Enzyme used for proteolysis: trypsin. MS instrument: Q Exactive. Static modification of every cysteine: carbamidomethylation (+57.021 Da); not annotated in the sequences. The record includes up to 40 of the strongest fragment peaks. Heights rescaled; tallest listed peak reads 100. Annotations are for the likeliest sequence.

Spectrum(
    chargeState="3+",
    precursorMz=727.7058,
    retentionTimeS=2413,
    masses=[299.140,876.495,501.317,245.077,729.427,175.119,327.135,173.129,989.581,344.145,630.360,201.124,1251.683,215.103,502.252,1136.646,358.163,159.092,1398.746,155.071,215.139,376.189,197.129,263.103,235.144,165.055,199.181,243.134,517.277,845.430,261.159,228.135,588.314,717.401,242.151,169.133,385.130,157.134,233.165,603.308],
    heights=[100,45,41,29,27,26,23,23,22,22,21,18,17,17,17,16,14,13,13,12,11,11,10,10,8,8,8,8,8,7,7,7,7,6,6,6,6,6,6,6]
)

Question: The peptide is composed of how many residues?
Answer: It contains 17 residues.

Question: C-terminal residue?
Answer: Arginine [R].

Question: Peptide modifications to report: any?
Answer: Modifications to report: none.

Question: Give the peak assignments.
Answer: 175.12 (y1), 501.32 (y4), 630.36 (y5), 729.43 (y6), 876.50 (y7), 989.58 (y8), 1136.65 (y9), 1251.68 (y10), 1398.75 (y11), 327.14 (b2), 299.14 (a2), 215.10 (int. VD), 215.14 (int. EL-28), 233.17 (int. LF-28), 243.13 (int. EL), 245.08 (int. DE), 261.16 (int. LF), 263.10 (int. FD), 344.15 (int. VDE), 358.16 (int. DEL), 376.19 (int. LFD)

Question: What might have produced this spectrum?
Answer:
#1 YYVDELFDFLFVEPTKR	99%

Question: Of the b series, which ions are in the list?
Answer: b2.

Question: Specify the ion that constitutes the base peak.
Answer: The peak at m/z 299.140 is a2: the first 2 residues (YY), charge 1+, minus CO.

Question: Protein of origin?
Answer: NADH-quinone oxidoreductase, membrane subunit L (nuoL, A0A0K2G6W3), residues 552 to 568.

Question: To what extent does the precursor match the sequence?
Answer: Theoretical m/z 727.7016; mass error +5.8 ppm.